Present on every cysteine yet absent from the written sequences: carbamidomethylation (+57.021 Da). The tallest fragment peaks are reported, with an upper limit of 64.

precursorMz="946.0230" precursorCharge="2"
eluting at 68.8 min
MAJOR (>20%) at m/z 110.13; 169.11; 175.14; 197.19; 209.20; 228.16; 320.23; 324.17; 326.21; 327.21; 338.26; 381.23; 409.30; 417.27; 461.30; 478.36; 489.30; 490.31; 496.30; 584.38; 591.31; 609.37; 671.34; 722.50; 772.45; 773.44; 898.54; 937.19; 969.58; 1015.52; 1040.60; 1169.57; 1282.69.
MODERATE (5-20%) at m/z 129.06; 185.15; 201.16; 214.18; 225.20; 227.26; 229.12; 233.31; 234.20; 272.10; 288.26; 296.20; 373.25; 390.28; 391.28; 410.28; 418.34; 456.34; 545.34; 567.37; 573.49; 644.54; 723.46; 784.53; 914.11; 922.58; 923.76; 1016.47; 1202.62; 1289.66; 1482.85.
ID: LSHASLLEAANLSPAQLR
Confidence in the match: 0.99
Modifications: none; Calculated monoisotopic mass: 1890.0323 Da; Error: -0.5 ppm; Observed mass: 1890.031 Da
Identified fragments:
  110.13 H immonium
  338.26 b3
  175.14 y1
  609.37 b6
  1169.57 y11
  584.38 y5
  671.34 y6
  937.19 prec-H2O²⁺
  1040.60 y10
  409.30 b4
  591.31 b6-H2O
  969.58 y9
  320.23 b3-H2O
  478.36 b5-H2O
  496.30 b5
  898.54 y8
  1282.69 y12
  381.23 a4
  722.50 b7
  567.37 y5-NH3
  201.16 b2
  1289.66 b13-H2O
  410.28 b4+i
  784.53 y7
  922.58 b9
  288.26 y2
  1202.62 b12-H2O
  391.28 b4-H2O
  723.46 b7+i
  1482.85 y14

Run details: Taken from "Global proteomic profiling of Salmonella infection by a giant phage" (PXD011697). The sample originates from Salmonella phage SPN3US. Sample conditions: material: cells; medium: M9CA medium with glucose. Digestion enzyme: trypsin. Instrument of acquisition: Orbitrap Fusion Lumos. Fragment tolerance: 0.5 m/z.